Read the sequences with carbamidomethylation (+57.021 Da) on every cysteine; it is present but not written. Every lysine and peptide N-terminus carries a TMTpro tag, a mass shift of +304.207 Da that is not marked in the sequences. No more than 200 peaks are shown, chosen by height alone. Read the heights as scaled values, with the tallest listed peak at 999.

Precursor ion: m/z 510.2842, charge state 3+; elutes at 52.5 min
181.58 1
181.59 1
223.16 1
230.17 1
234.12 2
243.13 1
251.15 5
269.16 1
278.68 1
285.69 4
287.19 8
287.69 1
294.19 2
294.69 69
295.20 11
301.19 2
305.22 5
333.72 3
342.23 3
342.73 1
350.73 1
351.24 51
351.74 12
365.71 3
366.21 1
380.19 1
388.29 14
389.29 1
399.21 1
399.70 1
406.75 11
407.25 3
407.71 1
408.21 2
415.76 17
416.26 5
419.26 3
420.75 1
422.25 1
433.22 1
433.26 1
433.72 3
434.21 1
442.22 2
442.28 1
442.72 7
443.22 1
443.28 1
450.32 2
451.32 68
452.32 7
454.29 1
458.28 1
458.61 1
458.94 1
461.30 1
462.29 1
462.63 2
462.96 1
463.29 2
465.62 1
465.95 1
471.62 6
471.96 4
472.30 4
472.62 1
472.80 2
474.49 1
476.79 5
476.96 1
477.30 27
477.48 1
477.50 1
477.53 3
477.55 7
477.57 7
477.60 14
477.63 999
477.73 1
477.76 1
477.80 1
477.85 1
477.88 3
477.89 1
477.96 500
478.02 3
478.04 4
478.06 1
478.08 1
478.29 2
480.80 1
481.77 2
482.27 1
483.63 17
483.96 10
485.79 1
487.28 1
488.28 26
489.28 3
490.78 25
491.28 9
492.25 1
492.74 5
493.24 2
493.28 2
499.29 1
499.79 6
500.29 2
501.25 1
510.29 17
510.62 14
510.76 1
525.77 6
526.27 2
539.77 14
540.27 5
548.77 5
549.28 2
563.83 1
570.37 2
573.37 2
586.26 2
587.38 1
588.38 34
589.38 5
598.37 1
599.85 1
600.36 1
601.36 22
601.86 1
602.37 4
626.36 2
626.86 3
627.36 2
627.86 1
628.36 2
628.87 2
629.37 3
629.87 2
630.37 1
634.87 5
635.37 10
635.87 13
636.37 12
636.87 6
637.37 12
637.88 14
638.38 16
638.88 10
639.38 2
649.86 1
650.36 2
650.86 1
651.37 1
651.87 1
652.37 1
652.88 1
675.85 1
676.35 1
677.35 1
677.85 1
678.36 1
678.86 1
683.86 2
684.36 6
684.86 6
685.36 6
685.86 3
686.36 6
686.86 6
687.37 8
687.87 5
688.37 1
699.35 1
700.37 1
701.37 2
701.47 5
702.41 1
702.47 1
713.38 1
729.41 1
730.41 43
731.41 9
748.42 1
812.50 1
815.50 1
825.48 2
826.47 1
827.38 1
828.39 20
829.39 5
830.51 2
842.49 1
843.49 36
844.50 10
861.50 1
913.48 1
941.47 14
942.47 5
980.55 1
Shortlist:
1) NS[Phospho]IELHK [98%]
Modified residues: phosphorylation on S2; Molecular formula: C52[13C]14H112N13[15N]4O21P; Theoretical neutral mass: 1527.8307 Da; Precursor mass error: +0.0 ppm; Matched intensity: 63%; Backbone bonds with an ion: 6 of 6; Neutral mass: 1527.831 Da; Order not shown by the fragments: none
Interpreted peaks:
477.63	prec-H3PO4 3+
294.69	y(2) 2+
451.32	y(1)
351.24	y(3) 2+
730.41	b(4)-H3PO4
843.49	b(5)-H3PO4
588.38	y(2)
488.28	b(2)-H3PO4
490.78	b(6)-H3PO4 2+
601.36	b(3)-H3PO4
828.39	b(4)
415.76	y(4) 2+
510.29	prec 3+
539.77	b(6) 2+
510.62	prec 3+ isotope
941.47	b(5)
351.74	y(3) 2+ isotope
406.75	y(4)-H2O 2+
295.20	y(2) 2+ isotope
844.50	b(5)-H3PO4 isotope
731.41	b(4)-H3PO4 isotope
491.28	b(6)-H3PO4 2+ isotope
452.32	y(1) isotope
540.27	b(6) 2+ isotope
589.38	y(2) isotope
251.15	int. LH
416.26	y(4) 2+ isotope
305.22	cleaved tag
701.47	y(3)
942.47	b(5) isotope
829.39	b(4) isotope
472.30	y(5) 2+
602.37	b(3)-H3PO4 isotope
407.25	y(4)-H2O 2+ isotope
489.28	b(2)-H3PO4 isotope
419.26	b(1)
472.80	y(5) 2+ isotope
463.29	y(5)-H2O 2+
586.26	b(2)
493.28	int. IELH
570.37	y(2)-H2O
830.51	y(4)
223.16	int. LH-CO
913.48	a(5)
243.13	int. IE
812.50	y(4)-H2O
702.47	y(3) isotope
380.19	int. ELH
980.55	b(6)-H3PO4
699.35	b(3)

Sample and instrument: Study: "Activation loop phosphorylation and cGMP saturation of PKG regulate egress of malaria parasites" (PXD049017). Species sampled: Plasmodium falciparum 3D7. Recorded for this sample: strain: 3D7; material: schizonts; treatment: compound 2 for 2 h then washout for 15 min; extract: phosphopeptides (SMOAC TiO2 and Fe-NTA), high pH reversed-phase fraction; tmt mix: PKG-GFP control, pkg T695A and pkg T695E lines (rapamycin treated), 3 biological x 2 technical replicates; fraction: 4. Digestion was done with trypsin. Measured on Orbitrap Eclipse (CID).